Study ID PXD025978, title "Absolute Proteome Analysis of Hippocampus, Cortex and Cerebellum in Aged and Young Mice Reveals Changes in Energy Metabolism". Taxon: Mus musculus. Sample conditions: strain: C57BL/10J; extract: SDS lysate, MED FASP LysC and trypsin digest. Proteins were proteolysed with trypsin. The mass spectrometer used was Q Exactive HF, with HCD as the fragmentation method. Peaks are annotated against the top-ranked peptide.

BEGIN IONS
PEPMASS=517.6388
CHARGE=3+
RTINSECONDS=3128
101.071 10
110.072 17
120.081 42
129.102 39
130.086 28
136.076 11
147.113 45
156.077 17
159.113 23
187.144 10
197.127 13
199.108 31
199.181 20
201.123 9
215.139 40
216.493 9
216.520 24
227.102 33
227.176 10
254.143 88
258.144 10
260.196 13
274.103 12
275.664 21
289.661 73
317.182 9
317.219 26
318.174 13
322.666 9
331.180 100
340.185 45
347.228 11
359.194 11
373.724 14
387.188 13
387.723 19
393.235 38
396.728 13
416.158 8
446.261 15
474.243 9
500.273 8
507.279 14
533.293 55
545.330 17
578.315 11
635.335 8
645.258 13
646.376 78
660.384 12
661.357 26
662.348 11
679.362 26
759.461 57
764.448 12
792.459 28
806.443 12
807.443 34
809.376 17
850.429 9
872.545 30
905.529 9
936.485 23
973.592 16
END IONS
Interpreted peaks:
m/z 110.07: immonium H
m/z 120.08: b2-NH3^2
m/z 129.10: y1-H2O
m/z 130.09: y1-NH3
m/z 147.11: y1
m/z 159.11: y3^2
m/z 187.14: int. TL-CO
m/z 197.13: int. TL-H2O
m/z 199.18: int. LI-CO
m/z 201.12: int. LS
m/z 215.14: int. TL
m/z 227.18: int. LI
m/z 254.14: b4^2
m/z 258.14: y5-H2O^2
m/z 260.20: y2
m/z 274.10: int. SEG
m/z 289.66: b5^2
m/z 317.22: y3
m/z 331.18: b6-H2O^2
m/z 340.19: b6^2
m/z 387.19: int. LSEG
m/z 387.72: b7-H2O^2
m/z 393.24: b3
m/z 396.73: b7^2
m/z 446.26: y4
m/z 507.28: b4
m/z 533.29: y5
m/z 578.32: b5
m/z 646.38: y6
m/z 661.36: b6-H2O
m/z 679.36: b6
m/z 759.46: y7
m/z 872.55: y8
m/z 905.53: b8
m/z 973.59: y9
Best match: RVHNATLILSEGLK - near certain, 99%
Modifications: none
Chemical formula: C68H119N21O20
Error: +0.4 ppm
Backbone bonds with an ion: 11 of 13
Protein match: Glycine dehydrogenase (decarboxylating), mitochondrial (Gldc, Q91W43)
Taxon: Mus musculus